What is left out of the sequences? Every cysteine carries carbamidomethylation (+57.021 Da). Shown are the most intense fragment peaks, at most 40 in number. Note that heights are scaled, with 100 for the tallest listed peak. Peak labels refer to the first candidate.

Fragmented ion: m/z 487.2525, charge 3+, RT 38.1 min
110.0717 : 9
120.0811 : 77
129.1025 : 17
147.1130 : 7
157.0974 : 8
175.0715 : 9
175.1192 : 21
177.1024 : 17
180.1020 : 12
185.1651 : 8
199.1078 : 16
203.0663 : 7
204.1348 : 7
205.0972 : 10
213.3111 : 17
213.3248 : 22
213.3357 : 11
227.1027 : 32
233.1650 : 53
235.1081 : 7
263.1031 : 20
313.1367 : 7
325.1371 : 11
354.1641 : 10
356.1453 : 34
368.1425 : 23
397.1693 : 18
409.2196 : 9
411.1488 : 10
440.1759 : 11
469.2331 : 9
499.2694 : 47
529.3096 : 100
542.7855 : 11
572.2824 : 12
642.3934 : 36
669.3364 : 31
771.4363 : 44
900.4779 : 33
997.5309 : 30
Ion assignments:
175.1192	y1+ +R
529.3096	y4+ +PKE
642.3934	y5+ +L
771.4363	y6+ +E
900.4779	y7+ +E
997.5309	y8+ +P
499.2694	y8++
542.7855	y9++ +S
233.1650	a2+
175.0715	internal-DS-CO
199.1078	internal-PE-CO
203.0663	internal-DS
227.1027	internal-PE
235.1081	internal-FD-CO
263.1031	internal-FD
356.1453	internal-PEE
469.2331	internal-PEEL
120.0811	Imm-F
Top candidate: IFDSPEELPKER (confidence 99%)
Modified residues: none; Formula: C65H102N16O22; Monoisotopic mass: 1458.7355 Da; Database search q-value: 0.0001; Species: Homo sapiens; Measured neutral mass: 1458.736 Da; Order not shown by the fragments: I1-D3, P9-E11

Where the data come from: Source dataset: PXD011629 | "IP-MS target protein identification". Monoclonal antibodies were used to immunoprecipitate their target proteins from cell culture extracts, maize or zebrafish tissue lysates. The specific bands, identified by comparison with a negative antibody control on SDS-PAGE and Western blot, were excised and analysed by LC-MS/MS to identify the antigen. Recorded for this sample: material: SDS-PAGE gel band of immunoprecipitate; treatment: immunoprecipitation with monoclonal antibody; extract: antibody pull-down, in-gel digest. Proteins were cut into peptides with trypsin. Spectra were acquired by HCD fragmentation.